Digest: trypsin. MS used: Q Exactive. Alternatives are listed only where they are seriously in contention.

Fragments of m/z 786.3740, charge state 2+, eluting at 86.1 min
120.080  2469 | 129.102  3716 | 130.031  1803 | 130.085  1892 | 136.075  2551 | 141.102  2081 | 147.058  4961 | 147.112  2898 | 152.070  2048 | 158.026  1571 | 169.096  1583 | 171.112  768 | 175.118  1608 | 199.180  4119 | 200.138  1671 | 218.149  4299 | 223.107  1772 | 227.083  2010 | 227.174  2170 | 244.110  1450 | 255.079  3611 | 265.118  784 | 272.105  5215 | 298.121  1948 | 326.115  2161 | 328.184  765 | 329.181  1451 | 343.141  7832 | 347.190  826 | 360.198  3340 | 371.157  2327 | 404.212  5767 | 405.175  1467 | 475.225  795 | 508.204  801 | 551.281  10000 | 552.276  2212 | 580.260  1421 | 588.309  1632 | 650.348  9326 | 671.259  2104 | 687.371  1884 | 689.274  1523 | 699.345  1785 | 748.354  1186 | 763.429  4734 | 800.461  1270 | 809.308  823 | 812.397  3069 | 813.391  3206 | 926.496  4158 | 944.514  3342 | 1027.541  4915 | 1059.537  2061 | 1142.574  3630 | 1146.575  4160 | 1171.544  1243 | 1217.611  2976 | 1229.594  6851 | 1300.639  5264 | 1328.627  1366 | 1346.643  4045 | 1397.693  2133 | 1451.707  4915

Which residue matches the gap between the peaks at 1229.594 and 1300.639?
A residue mass of 71.037, that of alanine (A), matches the observed gap of 71.045.

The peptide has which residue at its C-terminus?
Lysine [K].

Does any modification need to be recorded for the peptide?
The answer is yes: propionamide on C1.

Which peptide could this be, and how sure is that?
C[Propionamide]PASDTYIVFGEAK - 0.90

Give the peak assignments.
147.112 y1 +K; 218.149 y2 +A; 347.190 y3 +E; 404.212 y4 +G; 551.281 y5 +F; 650.348 y6 +V; 763.429 y7 +I; 926.496 y8 +Y; 1027.541 y9 +T; 1142.574 y10 +D; 1229.594 y11 +S; 1300.639 y12 +A; 1397.693 y13 +P; 699.345 y13++; 272.105 b2 +C[Propionamide]P; 343.141 b3 +A; 809.308 b7; 129.102 y1-H2O; 130.085 y1-NH3; 200.138 y2-H2O; 329.181 y3-H2O; 147.058 a1; 244.110 a2; 141.102 internal PA-CO; 169.096 internal PA; 265.118 internal TY; 371.157 internal PASD; 405.175 internal FGEA; 120.080 immonium F; 136.075 immonium Y

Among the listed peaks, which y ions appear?
y1, y2, y3, y4, y5, y6, y7, y8, y9, y10, y11, y12 and y13.

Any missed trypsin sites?
No.

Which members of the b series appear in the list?
b2, b3 and b7.

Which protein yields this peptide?
EGD2 (MEDL_24135, A0A8S3RTF5), residues 174 to 187.